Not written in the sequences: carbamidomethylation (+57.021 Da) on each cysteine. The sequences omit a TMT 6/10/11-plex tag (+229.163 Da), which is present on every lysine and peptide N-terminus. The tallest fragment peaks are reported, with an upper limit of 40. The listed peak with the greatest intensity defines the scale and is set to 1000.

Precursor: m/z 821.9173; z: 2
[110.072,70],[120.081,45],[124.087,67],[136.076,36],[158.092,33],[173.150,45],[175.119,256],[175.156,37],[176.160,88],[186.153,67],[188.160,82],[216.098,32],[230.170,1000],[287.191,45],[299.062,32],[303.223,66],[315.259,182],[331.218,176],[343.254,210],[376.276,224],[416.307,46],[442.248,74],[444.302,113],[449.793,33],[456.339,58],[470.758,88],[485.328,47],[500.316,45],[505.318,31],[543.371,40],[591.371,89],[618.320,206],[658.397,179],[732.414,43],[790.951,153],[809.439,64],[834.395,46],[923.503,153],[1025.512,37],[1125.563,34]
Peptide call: TIFW[Dioxidation]TDSQLDR, 90%
PTMs: dioxidation on W4; Elemental formula: C70[13C]4H112N17[15N]O24; Calculated monoisotopic mass: 1641.8201 Da; Share of listed intensity explained: 50%; Cleavages seen: 6 of 10; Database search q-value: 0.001; From protein: Nidogen-1 (Nid1, P10493); Location: 1032-1042; Species: Mus musculus; Neutral mass: 1641.820 Da; Order not shown by the fragments: T5-D6, S7-D10
Matched peaks: immonium F = 120.081, y1-NH3 = 158.092, y1 = 175.119, cleaved tag = 230.170, a1 = 303.223, b1 = 331.218, a2 = 416.307, b2 = 444.302, b3 = 591.371, y5 = 618.320, b4 = 809.439, y7 = 834.395, b6 = 1025.512

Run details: The origin of the sample is Mus musculus. Sample details: strain: C57BL/6 background; material: tibialis anterior muscle; health: mixed: healthy and Duchenne muscular dystrophy models; multiplexed genotypes: wild type, mdx, mdx52 (3 mice each); fraction: IEF fraction 28. Digested with trypsin. Instrument: Q Exactive, HCD.